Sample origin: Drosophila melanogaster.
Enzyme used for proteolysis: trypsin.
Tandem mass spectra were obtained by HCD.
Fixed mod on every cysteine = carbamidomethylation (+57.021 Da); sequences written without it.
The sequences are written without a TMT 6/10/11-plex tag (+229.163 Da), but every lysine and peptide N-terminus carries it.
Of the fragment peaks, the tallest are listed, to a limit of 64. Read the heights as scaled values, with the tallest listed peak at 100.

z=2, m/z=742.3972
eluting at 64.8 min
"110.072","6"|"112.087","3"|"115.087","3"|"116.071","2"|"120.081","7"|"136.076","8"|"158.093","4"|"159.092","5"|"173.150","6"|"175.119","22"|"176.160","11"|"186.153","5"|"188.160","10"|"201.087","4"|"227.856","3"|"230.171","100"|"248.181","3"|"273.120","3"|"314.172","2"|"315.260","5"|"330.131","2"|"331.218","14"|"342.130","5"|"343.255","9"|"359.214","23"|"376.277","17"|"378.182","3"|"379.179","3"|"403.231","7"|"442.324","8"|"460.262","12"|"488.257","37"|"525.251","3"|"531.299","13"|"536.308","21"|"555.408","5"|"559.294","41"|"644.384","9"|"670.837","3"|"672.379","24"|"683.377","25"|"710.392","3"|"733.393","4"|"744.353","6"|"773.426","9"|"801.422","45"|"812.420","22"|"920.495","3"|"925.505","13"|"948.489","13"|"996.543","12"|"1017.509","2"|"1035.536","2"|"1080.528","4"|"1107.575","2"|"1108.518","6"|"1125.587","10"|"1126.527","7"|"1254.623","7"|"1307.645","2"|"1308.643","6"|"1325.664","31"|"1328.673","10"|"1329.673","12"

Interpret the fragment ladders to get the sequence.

Precursor neutral mass is 1482.780 Da (m/z 742.3972, charge state 2+).

Reading from the C-terminal end, the y series starts at water plus a proton (19.018):
y1 376.277: +357.259 = K(+229.16)
y2 536.308: +160.031 = C(+57.02)
y3 683.377: +147.069 = F
y4 812.420: +129.043 = E
y5 925.505: +113.085 = L/I
y6 996.543: +71.038 = A
y7 1125.587: +129.044 = E
Gap between the last y ion and the whole peptide (MH+): 358.20 = E with the terminal +229.16

Start at 1.007 (a proton) and follow the b series from the N-terminus:
b1 359.214: +358.207 = E with the terminal +229.16
b2 488.257: +129.043 = E
b3 559.294: +71.037 = A
b4 672.379: +113.085 = L/I
b5 801.422: +129.043 = E
b6 948.489: +147.067 = F
b7 1108.518: +160.029 = C(+57.02)
Last b ion to whole peptide (MH+, less water): 357.26 = K(+229.16)

The peptide that matches is EEALEFCK, with a calculated mass of 1482.779 Da. The steps do not tell L from I, so the letters chosen there are not shown by the ladders.

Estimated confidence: 99%
Peaks accounted for: [(376.277, "y1"), (536.308, "y2"), (683.377, "y3"), (812.420, "y4"), (925.505, "y5"), (996.543, "y6"), (1125.587, "y7"), (359.214, "b1"), (488.257, "b2"), (559.294, "b3"), (672.379, "b4"), (801.422, "b5"), (948.489, "b6"), (1108.518, "b7"), (1107.575, "y7-18"), (331.218, "a1"), (460.262, "a2"), (531.299, "a3"), (644.384, "a4"), (773.426, "a5"), (920.495, "a6"), (1080.528, "a7"), (733.393, "parent-18^2"), (201.087, "internal EA"), (314.172, "internal EAL"), (120.081, "imm. F"), (230.171, "tag ion")]